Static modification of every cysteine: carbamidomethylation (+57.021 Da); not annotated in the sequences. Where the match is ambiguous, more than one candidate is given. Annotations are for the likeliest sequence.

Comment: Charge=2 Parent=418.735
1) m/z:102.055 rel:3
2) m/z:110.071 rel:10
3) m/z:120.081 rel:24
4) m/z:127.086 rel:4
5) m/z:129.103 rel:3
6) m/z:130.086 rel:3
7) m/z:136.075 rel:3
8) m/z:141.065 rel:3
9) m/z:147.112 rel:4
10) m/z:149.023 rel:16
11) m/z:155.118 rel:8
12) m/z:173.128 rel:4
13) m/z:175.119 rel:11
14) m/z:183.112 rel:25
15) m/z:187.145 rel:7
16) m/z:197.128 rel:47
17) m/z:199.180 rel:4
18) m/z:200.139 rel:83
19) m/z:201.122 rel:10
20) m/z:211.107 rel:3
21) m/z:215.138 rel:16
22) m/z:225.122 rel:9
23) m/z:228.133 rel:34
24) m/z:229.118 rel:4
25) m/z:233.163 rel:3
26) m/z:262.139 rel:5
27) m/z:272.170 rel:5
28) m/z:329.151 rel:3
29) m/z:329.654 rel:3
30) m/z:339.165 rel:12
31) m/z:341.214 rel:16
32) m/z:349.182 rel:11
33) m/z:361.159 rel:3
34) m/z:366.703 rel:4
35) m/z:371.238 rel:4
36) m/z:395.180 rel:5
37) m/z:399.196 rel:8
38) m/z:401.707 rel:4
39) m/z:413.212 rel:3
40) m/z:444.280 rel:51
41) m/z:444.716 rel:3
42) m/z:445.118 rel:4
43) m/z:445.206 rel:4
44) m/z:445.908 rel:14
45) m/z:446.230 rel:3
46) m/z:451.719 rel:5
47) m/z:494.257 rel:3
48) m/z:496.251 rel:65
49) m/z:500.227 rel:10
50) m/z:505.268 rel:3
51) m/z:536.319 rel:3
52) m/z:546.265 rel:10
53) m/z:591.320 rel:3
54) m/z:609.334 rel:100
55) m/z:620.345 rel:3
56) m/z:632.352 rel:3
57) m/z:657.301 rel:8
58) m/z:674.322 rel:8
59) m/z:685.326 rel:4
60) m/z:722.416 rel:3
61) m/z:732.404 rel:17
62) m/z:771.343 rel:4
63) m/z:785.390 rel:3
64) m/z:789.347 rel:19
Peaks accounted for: 175.119 y1 +R | 349.182 y3 +SS | 496.251 y4 +F | 609.334 y5 +L | 722.416 y6 +L | 228.133 b2 +NL | 341.214 b3 +L | 591.320 y5-H2O | 211.107 b2-NH3 | 200.139 a2 | 120.081 imm(F)
Proposed peptides:
1. NLLFSSR, probability 0.95
Modified residues: none; Elemental formula: C37H61N11O11; Calculated monoisotopic mass: 835.4552 Da; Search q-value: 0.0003; Neutral mass: 835.455 Da; Cleavage: one end was not made by the enzyme; Stretches of unproven order: none

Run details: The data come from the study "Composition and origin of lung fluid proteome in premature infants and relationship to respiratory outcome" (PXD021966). This sample is of Homo sapiens origin. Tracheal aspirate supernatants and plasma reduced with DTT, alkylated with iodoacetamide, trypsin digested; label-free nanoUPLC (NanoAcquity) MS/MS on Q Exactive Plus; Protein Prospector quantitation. Conditions of this sample: material: tracheal aspirate; clinical group: intubated premature infant with lung injury. The proteins had been digested by trypsin. Fragmentation technique: HCD.